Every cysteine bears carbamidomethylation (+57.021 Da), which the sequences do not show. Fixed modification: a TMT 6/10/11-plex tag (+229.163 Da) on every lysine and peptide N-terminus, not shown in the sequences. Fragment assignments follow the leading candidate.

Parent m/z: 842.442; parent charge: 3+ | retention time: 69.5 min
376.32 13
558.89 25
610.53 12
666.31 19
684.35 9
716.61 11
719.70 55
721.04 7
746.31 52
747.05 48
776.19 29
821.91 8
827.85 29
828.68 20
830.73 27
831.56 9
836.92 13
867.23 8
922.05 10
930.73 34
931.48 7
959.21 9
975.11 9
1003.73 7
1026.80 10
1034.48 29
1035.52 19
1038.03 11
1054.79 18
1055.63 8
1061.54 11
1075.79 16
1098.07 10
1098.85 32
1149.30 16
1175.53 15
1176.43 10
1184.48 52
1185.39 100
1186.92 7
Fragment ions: none made
ID: unidentified
Measured neutral mass: 2524.304 Da

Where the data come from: The analysed material came from Homo sapiens. The proteins underwent trypsin digestion. Fragment spectra were generated by CID and measured on Orbitrap Fusion. Expect fragment mass errors of up to 0.5 m/z.